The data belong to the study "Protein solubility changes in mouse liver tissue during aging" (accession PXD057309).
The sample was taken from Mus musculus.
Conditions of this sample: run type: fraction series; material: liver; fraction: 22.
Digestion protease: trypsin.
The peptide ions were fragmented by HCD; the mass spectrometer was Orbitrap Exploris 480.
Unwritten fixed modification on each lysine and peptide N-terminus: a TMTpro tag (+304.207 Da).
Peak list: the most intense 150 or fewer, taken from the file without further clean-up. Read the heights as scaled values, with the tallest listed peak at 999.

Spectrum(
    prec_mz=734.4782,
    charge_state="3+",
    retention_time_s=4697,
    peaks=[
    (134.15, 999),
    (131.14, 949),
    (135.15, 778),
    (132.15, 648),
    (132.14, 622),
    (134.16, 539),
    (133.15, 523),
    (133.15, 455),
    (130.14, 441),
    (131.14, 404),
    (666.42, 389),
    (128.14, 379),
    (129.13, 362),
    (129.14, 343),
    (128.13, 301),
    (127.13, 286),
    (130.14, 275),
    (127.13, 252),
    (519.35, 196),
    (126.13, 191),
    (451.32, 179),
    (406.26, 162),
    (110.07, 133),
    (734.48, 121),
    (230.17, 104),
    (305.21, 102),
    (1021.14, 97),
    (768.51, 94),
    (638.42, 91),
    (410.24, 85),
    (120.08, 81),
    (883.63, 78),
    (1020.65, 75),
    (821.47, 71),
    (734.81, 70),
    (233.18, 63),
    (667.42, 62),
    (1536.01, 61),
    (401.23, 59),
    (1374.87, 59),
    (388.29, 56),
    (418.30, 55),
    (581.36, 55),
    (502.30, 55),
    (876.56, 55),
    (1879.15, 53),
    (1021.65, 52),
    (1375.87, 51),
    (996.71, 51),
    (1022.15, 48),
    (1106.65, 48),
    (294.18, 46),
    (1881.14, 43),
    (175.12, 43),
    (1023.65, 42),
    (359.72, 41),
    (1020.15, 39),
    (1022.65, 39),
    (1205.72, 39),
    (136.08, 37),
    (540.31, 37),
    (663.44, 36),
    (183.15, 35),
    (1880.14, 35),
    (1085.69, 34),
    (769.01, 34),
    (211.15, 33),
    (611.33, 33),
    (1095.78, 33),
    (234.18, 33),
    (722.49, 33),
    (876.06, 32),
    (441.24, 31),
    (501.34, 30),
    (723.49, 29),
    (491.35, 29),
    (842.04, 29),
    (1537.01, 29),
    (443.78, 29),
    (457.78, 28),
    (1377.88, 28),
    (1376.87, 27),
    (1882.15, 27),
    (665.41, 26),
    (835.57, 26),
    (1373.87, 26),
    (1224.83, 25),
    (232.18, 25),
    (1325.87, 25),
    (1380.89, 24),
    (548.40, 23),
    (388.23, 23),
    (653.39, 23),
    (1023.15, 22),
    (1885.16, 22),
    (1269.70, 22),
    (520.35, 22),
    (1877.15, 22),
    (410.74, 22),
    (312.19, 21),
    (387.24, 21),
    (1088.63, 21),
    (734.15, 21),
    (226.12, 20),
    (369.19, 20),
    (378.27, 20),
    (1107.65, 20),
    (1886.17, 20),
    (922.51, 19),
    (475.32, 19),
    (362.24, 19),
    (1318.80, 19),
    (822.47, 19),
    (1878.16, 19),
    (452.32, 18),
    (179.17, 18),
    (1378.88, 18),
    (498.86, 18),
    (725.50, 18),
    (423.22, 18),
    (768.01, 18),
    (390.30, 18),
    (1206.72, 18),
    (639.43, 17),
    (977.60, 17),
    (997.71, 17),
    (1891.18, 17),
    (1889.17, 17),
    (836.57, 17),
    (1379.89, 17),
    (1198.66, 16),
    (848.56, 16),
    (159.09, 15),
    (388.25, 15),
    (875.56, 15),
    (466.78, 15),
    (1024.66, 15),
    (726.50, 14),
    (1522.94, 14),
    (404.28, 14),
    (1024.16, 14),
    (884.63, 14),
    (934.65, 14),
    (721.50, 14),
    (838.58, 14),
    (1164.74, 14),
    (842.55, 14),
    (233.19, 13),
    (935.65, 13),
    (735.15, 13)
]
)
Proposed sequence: TLFPLTEVIKK (near certain, 99%)
Modifications: only the fixed ones
Theoretical neutral mass: 2200.4017 Da
Precursor mass error: +5.0 ppm
Explained intensity: 81%
Bonds covered: 9 of 10
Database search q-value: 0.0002
Protein match: X-ray repair cross-complementing protein 5 (Xrcc5, P27641)
Residues: 535-545
Organism: Mus musculus
Peak labels:
120.08 → imm. F
126.13 → reporter ion
127.13 → reporter ion
127.13 → reporter ion
128.13 → reporter ion
128.14 → reporter ion
129.13 → reporter ion
129.14 → reporter ion
130.14 → reporter ion
130.14 → reporter ion
131.14 → reporter ion
131.14 → reporter ion
132.14 → reporter ion
132.15 → reporter ion
133.15 → reporter ion
133.15 → reporter ion
134.15 → reporter ion
134.16 → reporter ion
135.15 → reporter ion
183.15 → PL-CO internal
211.15 → PL internal
294.18 → PLT-H2O internal
305.21 → whole tag
312.19 → PLT internal
378.27 → a1
406.26 → b1
441.24 → PLTE internal
451.32 → y1
452.32 → y1 iso1
491.35 → a2
498.86 → y3²⁺
501.34 → b2-H2O
519.35 → b2
520.35 → b2 iso1
540.31 → PLTEV internal
548.40 → y4²⁺
638.42 → a3
639.43 → a3 iso1
653.39 → PLTEVI internal
663.44 → y6²⁺
666.42 → b3
667.42 → b3 iso1
734.48 → parent³⁺
734.81 → parent³⁺ iso1
735.15 → parent³⁺ iso2
768.51 → y8²⁺
769.01 → y8²⁺ iso1
842.04 → y9²⁺
842.55 → y9²⁺ iso1
848.56 → a5
876.06 → b10²⁺
876.56 → b5
883.63 → y2
884.63 → y2 iso1
977.60 → b6
996.71 → y3
997.71 → y3 iso1
1088.63 → b7-H2O
1095.78 → y4
1106.65 → b7
1107.65 → b7 iso1
1205.72 → b8
1206.72 → b8 iso1
1224.83 → y5
1318.80 → b9
1325.87 → y6
1536.01 → y8
1537.01 → y8 iso1